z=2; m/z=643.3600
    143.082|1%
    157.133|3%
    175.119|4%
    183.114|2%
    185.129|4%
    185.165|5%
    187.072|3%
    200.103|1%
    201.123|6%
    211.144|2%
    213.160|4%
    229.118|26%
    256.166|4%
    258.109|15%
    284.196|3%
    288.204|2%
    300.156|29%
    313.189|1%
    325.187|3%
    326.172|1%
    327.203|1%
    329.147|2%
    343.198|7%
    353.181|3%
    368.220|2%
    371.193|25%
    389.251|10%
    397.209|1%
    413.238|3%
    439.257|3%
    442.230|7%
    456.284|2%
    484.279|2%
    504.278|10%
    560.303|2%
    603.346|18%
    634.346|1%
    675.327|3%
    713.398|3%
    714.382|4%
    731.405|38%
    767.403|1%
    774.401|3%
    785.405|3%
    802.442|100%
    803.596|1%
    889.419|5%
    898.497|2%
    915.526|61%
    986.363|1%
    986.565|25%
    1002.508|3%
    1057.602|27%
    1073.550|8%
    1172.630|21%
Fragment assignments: AA internal 143.082 | AL-CO internal 157.133 | y1 175.119 | AL internal 185.129 | DA internal 187.072 | AQ internal 200.103 | a2 201.123 | b2 229.118 | AAL internal 256.166 | DAA internal 258.109 | y2 288.204 | b3 300.156 | LAQ internal 313.189 | AALA internal 327.203 | a4 343.198 | b4-H2O 353.181 | b4 371.193 | y3 389.251 | a5 456.284 | b5 484.279 | y4 504.278 | y5 603.346 | y6-H2O 713.398 | y6-NH3 714.382 | y6 731.405 | y7 802.442 | y8-NH3 898.497 | y8 915.526 | y9 986.565 | y10 1057.602 | y11 1172.630
ID: IDAALAQVDTLR 0.99
Calculated mass: 1284.7038 Da
Mass error: +1.3 ppm
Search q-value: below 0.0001
Observed mass: 1284.705 Da
Residues whose order the peaks leave open: none

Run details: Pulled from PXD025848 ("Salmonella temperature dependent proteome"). Biological source: Salmonella enterica subsp. enterica serovar Typhimurium str. 14028S. Sample conditions: strain: 14028s (NCTC 12023); genotype: wild type; material: whole cell lysate; treatment: growth temperature 20 °C; medium: LB medium. Peptides were produced with trypsin as the protease. Note that the instrument was Q Exactive.